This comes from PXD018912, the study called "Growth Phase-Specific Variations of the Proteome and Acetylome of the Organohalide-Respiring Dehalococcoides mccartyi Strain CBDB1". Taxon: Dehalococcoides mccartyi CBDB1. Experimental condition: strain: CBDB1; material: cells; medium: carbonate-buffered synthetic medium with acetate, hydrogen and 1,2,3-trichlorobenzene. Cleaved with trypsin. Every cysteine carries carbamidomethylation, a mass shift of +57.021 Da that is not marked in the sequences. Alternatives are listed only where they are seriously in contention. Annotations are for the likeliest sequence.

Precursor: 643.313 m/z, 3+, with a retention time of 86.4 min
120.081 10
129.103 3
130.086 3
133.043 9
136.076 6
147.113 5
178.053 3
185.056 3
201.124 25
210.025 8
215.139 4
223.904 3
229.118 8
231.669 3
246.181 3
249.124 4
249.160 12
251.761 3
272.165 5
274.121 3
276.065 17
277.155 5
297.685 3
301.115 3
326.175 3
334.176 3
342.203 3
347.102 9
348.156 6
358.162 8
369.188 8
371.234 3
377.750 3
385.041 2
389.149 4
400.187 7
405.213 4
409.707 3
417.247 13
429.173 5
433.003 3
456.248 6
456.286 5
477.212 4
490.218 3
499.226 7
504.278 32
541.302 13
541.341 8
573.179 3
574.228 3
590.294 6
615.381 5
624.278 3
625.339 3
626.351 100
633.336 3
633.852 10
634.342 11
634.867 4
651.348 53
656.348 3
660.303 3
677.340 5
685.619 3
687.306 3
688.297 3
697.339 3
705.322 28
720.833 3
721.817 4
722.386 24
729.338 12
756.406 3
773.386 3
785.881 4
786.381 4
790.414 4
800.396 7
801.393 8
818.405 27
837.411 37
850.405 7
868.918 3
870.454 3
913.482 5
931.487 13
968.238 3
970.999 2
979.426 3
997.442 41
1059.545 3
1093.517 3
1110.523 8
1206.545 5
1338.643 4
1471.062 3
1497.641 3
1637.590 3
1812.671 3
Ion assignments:
* 147.11 = y1
* 246.18 = y2
* 417.25 = y4
* 504.28 = y5
* 651.35 = y6
* 326.18 = y6(2+)
* 722.39 = y7
* 837.41 = y8
* 997.44 = y9
* 499.23 = y9(2+)
* 1110.52 = y10
* 1338.64 = y12
* 277.16 = b2
* 334.18 = b3
* 405.21 = b4
* 590.29 = b6
* 705.32 = b7
* 818.41 = b8
* 931.49 = b9
* 1206.55 = b11
* 129.10 = y1-H2O
* 130.09 = y1-NH3
* 633.34 = y6-H2O
* 979.43 = y9-H2O
* 490.22 = y9-H2O(2+)
* 687.31 = b7-H2O
* 688.30 = b7-NH3
* 800.40 = b8-H2O
* 913.48 = b9-H2O
* 249.16 = a2
* 790.41 = a8
* 201.12 = internal DL-CO
* 229.12 = internal DL
* 274.12 = internal LC
* 276.07 = internal CD
* 301.12 = internal GQD
* 342.20 = internal DLL
* 347.10 = internal CDA
* 389.15 = internal LCD
* 120.08 = F immonium
* 133.04 = C(cam) immonium
* 136.08 = Y immonium
* 801.39 = b8-H2O+i
Matches:
1. LYGAGQDLLCDAFSGNVK | 99%
Calculated mass: 1926.9146 Da | Bond coverage: 14 of 17 | Measured neutral mass: 1926.917 Da | Order not shown by the fragments: L1-Y2, G5-Q6, G15-N16